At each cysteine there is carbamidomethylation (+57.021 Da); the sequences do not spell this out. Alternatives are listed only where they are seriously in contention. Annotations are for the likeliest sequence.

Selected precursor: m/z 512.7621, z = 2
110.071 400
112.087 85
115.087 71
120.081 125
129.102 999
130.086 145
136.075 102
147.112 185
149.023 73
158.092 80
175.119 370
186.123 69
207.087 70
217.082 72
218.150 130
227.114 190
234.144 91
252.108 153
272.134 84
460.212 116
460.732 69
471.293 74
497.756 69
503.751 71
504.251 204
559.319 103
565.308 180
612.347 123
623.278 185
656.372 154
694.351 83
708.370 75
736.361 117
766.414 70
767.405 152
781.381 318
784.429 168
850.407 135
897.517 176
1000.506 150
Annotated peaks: 112.087 -> imm R-NH3; 136.075 -> imm Y; 158.092 -> y1-NH3+; 175.119 -> y1+; 227.114 -> b2-NH3+; 272.134 -> y2-NH3+; 460.212 -> b4+; 460.732 -> y7-NH3++; 503.751 -> precursor-H2O++; 504.251 -> precursor-NH3++; 565.308 -> y4+; 623.278 -> b5+; 694.351 -> y5+; 708.370 -> a6+; 736.361 -> b6+; 781.381 -> y6+; 850.407 -> b7+
Candidate peptides: {"SRSEYLNR": "99%"}
Modifications: none
Chemical formula: C42H69N15O15
Calculated mass: 1023.5098 Da
Precursor error: -0.1 ppm
Cleavages seen: 6 of 7
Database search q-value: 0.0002
Protein: 28S rRNA (cytosine(4447)-C(5))-methyltransferase (NOP2, P46087)
Residues: 262-269
Order not shown by the fragments: S1-R2

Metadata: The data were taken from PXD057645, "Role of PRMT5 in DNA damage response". The sample is from Homo sapiens. Protein cleavage by trypsin. Data were collected with HCD fragmentation on Orbitrap Exploris 240.